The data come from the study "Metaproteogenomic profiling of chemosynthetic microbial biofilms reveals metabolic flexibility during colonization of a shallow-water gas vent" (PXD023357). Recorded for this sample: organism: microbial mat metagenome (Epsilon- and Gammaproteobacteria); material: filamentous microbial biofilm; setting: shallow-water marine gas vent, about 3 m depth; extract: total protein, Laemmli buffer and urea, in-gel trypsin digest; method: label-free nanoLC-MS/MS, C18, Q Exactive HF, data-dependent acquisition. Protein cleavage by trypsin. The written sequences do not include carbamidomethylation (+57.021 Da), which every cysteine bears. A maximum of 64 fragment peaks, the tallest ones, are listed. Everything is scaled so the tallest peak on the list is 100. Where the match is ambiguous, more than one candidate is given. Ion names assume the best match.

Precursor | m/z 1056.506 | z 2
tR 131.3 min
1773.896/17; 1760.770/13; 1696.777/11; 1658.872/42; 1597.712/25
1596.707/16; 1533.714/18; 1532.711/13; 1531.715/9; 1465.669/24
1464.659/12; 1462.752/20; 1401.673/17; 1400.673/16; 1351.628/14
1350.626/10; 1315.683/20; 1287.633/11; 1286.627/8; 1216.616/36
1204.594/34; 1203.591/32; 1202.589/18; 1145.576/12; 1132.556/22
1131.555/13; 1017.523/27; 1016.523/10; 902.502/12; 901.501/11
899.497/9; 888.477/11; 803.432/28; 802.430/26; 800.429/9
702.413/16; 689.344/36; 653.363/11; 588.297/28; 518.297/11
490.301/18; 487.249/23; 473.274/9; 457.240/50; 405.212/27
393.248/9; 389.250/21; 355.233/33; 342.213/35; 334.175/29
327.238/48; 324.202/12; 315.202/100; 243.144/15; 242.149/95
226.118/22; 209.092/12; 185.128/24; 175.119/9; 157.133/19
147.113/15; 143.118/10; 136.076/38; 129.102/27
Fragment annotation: 147.113 y1 +K; 315.202 y3 +PA; 487.249 y5 +GD; 588.297 y6 +T; 689.344 y7 +T; 802.430 y8 +L; 901.501 y9 +V; 1016.523 y10 +D; 1131.555 y11 +D; 1202.589 y12 +A; 185.128 b2 +AL; 242.149 b3 +G; 355.233 b4 +L; 518.297 b5 +Y; 129.102 y1-H2O; 157.133 a2; 327.238 a4; 490.301 a5; 334.175 int(GLY); 136.076 imm Y; 902.502 y9 iso1
Best hit: ALGLYMNM[Oxidation]ADDVLTTGDPAK 0.60; alternatively ALGLYM[Oxidation]NMADDVLTTGDPAK 0.40
The doubt is over which residue is modified.
Observed mass: 2110.997 Da